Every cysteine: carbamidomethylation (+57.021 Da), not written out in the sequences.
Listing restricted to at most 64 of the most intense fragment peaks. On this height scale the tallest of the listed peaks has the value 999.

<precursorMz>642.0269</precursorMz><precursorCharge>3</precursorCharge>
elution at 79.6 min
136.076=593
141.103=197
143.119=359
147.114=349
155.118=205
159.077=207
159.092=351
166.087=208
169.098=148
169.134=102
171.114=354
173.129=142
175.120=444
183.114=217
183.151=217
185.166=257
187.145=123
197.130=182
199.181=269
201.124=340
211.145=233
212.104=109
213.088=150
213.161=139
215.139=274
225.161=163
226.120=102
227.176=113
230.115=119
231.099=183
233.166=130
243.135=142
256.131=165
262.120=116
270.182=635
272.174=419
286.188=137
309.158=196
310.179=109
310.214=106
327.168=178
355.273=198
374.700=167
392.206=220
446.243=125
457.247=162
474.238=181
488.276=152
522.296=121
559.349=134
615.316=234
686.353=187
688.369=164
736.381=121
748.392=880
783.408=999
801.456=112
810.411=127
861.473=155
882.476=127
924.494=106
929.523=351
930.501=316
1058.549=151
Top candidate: FNKPIVTEIVPASAFYK
Match confidence: secure
Other candidates: n/a
Modifications: none
Molecular formula: C93H142N20O24
Monoisotopic mass: 1923.0506 Da
Precursor mass error: +4.3 ppm
Matched intensity: 27%
Bond coverage: 8 of 16
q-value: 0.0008
Measured neutral mass: 1923.059 Da
Assigned peaks: 147.114 = y1 | 310.179 = y2 | 457.247 = y3 | 615.316 = y5 | 686.353 = y6 | 783.408 = y7 | 392.206 = y7²⁺ | 882.476 = y8 | 262.120 = b2 | 256.131 = y4-NH3²⁺ | 212.104 = int. ASA-H2O | 230.115 = int. ASA | 310.214 = int. PIV | 327.168 = int. PASA | 474.238 = int. PASAF | 136.076 = imm. Y

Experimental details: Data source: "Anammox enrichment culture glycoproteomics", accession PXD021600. Organisms in this study: Candidatus Kuenenia stuttgartensis and Candidatus Brocadia sapporoensis. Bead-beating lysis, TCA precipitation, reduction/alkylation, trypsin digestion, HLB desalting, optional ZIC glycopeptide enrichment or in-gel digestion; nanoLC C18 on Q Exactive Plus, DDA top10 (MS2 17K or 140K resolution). Sample details: material: enrichment culture biomass. enzyme=trypsin. Fragment ions were generated by HCD.